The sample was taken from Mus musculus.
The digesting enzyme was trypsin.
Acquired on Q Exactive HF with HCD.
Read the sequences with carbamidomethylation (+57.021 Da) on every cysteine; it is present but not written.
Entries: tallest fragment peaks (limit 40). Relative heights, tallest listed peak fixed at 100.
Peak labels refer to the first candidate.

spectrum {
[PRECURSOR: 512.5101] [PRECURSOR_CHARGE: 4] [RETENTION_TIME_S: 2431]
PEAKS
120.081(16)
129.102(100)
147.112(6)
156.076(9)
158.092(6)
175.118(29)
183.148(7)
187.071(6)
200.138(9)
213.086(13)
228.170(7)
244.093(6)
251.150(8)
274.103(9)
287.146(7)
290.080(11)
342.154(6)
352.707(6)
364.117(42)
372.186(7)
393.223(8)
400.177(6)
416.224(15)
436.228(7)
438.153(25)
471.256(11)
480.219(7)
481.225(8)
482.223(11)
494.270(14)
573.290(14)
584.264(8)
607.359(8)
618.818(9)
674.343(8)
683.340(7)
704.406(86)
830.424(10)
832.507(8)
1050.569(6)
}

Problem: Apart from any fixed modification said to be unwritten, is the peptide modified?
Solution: No, none to report.

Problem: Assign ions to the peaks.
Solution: 175.118 [y(1)], 393.223 [y(3)], 494.270 [y(4)], 607.359 [y(5)], 704.406 [y(6)], 352.707 [y(6)^2], 832.507 [y(7)], 1050.569 [y(9)], 618.818 [y(11)^2], 228.170 [b(2)], 471.256 [b(4)], 683.340 [b(6)], 158.092 [y(1)-NH3], 674.343 [y(12)-NH3^2], 274.103 [int(GES)], 372.186 [int(KQD)], 120.081 [imm F]

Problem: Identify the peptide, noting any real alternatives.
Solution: VKQDPDQGESMKPLTFAR 0.99

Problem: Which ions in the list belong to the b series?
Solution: b2, b4 and b6.

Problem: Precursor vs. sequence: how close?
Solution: By calculation the m/z is 512.5124, which means an error of -4.5 ppm.

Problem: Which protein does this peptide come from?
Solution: Glycosyltransferase 8 domain-containing protein 1 (Glt8d1, Q6NSU3), residues 137 to 154.

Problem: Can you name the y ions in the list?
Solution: y1, y3, y4, y5, y6, y7, y9 and y11.